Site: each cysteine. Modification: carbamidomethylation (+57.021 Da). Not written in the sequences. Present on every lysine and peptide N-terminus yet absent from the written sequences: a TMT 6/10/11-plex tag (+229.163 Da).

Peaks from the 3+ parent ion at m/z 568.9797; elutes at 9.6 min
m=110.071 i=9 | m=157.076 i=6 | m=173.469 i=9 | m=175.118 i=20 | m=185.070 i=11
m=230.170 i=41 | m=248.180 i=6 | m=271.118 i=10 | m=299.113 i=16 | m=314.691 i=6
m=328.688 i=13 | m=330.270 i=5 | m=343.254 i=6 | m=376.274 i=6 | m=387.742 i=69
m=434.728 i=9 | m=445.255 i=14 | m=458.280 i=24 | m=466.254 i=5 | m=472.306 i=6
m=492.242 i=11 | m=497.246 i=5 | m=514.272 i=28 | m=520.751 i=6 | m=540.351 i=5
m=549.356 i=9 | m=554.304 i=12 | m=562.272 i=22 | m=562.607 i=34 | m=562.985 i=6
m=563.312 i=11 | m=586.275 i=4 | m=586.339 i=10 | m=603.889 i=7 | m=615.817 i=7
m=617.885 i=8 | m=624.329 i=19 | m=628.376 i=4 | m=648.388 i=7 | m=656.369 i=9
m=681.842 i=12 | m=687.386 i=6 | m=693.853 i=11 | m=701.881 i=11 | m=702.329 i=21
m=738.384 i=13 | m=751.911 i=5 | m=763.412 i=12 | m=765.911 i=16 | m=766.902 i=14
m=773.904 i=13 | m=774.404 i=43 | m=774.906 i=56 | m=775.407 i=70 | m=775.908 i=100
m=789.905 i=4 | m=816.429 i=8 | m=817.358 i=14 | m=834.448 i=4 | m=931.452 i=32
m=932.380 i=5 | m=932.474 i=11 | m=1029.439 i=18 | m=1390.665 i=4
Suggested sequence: LDQTEDNKQR
Conf.: 99%
Other possibilities: none close
PTMs: only the fixed ones | Calculated mass: 1703.9208 Da | Precursor mass error: -2.1 ppm | Cleavages seen: 8 of 9 | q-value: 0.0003 | Residues the ladder does not order: N7-K8
Fragment assignments:
m=110.071 i=9 "?" | m=157.076 i=6 "?" | m=173.469 i=9 "?" | m=175.118 i=20 "y1+" | m=185.070 i=11 "?"
m=230.170 i=41 "tag ion" | m=248.180 i=6 "?" | m=271.118 i=10 "?" | m=299.113 i=16 "?" | m=314.691 i=6 "?"
m=328.688 i=13 "?" | m=330.270 i=5 "?" | m=343.254 i=6 "b1+" | m=376.274 i=6 "?" | m=387.742 i=69 "y4++"
m=434.728 i=9 "?" | m=445.255 i=14 "y5++" | m=458.280 i=24 "b2+" | m=466.254 i=5 "?" | m=472.306 i=6 "?"
m=492.242 i=11 "?" | m=497.246 i=5 "?" | m=514.272 i=28 "?" | m=520.751 i=6 "?" | m=540.351 i=5 "?"
m=549.356 i=9 "?" | m=554.304 i=12 "?" | m=562.272 i=22 "?" | m=562.607 i=34 "?" | m=562.985 i=6 "?"
m=563.312 i=11 "?" | m=586.275 i=4 "?" | m=586.339 i=10 "b3+" | m=603.889 i=7 "?" | m=615.817 i=7 "y8-NH3++"
m=617.885 i=8 "?" | m=624.329 i=19 "y8++" | m=628.376 i=4 "?" | m=648.388 i=7 "?" | m=656.369 i=9 "?"
m=681.842 i=12 "y9++" | m=687.386 i=6 "b4+" | m=693.853 i=11 "?" | m=701.881 i=11 "b8++" | m=702.329 i=21 "?"
m=738.384 i=13 "?" | m=751.911 i=5 "?" | m=763.412 i=12 "?" | m=765.911 i=16 "b9++" | m=766.902 i=14 "?"
m=773.904 i=13 "?" | m=774.404 i=43 "?" | m=774.906 i=56 "?" | m=775.407 i=70 "?" | m=775.908 i=100 "?"
m=789.905 i=4 "?" | m=816.429 i=8 "b5+" | m=817.358 i=14 "?" | m=834.448 i=4 "?" | m=931.452 i=32 "b6+"
m=932.380 i=5 "?" | m=932.474 i=11 "?" | m=1029.439 i=18 "?" | m=1390.665 i=4 "?"

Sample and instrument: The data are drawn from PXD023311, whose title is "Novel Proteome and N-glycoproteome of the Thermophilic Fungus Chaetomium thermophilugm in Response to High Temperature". The specimen is from Thermochaetoides thermophila. Experimental condition: strain: CGMCC 3.17990; material: mycelium; medium: CCM medium; time: 3 days growth; temperature: 30, 50 and 55 °C mixed in one TMT set; fraction: 7. The sample was digested using trypsin. Note that the data were acquired on Q Exactive Plus with HCD fragmentation.